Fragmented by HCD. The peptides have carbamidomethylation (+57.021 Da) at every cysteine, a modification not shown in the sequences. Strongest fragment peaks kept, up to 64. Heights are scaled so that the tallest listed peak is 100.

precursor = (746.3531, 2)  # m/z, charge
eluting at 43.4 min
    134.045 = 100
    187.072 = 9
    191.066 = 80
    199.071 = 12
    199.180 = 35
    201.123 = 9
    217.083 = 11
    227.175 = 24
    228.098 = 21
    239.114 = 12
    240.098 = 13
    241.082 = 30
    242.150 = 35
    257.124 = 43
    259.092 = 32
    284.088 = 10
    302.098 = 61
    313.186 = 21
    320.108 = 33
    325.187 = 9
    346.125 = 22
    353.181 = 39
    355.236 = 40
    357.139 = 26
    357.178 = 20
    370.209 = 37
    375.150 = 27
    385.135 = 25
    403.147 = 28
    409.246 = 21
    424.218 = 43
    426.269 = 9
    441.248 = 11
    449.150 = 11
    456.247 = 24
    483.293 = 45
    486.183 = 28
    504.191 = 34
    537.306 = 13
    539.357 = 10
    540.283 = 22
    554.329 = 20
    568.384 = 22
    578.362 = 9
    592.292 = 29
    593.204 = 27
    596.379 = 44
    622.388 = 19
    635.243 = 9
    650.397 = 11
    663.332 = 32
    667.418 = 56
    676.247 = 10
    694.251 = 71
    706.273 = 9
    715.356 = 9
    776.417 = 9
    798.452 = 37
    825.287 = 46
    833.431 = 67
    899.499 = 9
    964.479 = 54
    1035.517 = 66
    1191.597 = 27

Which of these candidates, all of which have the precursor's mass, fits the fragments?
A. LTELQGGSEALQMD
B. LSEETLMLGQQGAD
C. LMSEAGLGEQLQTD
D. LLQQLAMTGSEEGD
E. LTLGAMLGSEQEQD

D, which is LLQQLAMTGSEEGD. Matching the b and y ions to the spectrum gives 1 for A, 2 for B, 1 for C, 14 for D and 1 for E.

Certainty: almost certain, 99%
Peak assignments: 134.05 (y1), 187.07 (internal EG), 191.07 (y2), 199.07 (internal SE-H2O), 199.18 (a2), 217.08 (internal SE), 227.18 (b2), 241.08 (internal EE-H2O), 242.15 (internal LQ), 257.12 (internal QQ), 259.09 (internal EE), 302.10 (y3-H2O), 313.19 (internal QLA), 320.11 (y3), 346.13 (internal SEE), 355.24 (b3), 370.21 (internal LQQ), 375.15 (internal TGSE), 403.15 (internal GSEE), 441.25 (internal QQLA), 449.15 (y4), 483.29 (b4), 568.38 (a5), 578.36 (b5-H2O), 593.20 (y6), 596.38 (b5), 667.42 (b6), 676.25 (y7-H2O), 694.25 (y7), 798.45 (b7), 825.29 (y8), 899.50 (b8)